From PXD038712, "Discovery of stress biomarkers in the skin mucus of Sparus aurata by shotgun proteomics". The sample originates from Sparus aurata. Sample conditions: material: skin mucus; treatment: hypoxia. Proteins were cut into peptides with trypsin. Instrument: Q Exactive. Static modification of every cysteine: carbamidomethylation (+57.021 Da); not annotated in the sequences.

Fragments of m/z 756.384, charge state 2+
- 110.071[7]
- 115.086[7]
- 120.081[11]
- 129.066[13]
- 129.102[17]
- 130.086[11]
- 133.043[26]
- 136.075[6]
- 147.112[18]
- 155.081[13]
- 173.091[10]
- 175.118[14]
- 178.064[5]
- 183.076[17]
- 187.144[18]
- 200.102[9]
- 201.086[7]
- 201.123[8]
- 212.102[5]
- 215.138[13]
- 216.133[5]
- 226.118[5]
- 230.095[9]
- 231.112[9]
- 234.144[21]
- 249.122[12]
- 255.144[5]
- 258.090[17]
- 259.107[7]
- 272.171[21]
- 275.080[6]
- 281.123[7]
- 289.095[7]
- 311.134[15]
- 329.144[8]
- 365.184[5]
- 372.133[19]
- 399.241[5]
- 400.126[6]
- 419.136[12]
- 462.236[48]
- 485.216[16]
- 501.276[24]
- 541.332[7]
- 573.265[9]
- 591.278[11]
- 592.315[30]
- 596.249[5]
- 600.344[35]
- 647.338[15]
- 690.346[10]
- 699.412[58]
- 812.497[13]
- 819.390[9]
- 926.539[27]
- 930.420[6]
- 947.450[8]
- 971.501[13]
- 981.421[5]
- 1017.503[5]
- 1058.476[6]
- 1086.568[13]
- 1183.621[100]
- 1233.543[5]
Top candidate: EAQPCNIVVTQPR
Confidence: 0.99
Modified residues: only the fixed ones
Elemental formula: C63H106N20O21S
Monoisotopic mass: 1510.7562 Da
Intensity explained: 57%
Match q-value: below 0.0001
Protein: ATP-dependent RNA helicase DHX29 (DHX29, A0A671V593)
Observed mass: 1510.753 Da
Residues whose order the peaks leave open: E1-A2, T10-Q11
Marked peaks: y10 1183.62, y6 699.41, y5 600.34, y10^2+ 592.32, y8 926.54, imm. C(cam) 133.04, y4 501.28, y2 272.17, int. PCN 372.13, b2-18 183.08, int. PC 258.09, int. PCNI 485.22, y11-18^2+ 647.34, b3-18 311.13, y1 175.12, y7 812.50, y9 1086.57, a2 173.09, int. AQ 200.10, int. PC-28 230.10, b3 329.14, int. VT 201.12, b2 201.09, int. CN 275.08, y2-17 255.14, int. QP 226.12
Likely interfering peptide: EFCQQEVEPMSK [z=2] - y1 147.11, y2 234.14, y3 365.18, y4 462.24, y5 591.28, y6 690.35, y7 819.39, y8 947.45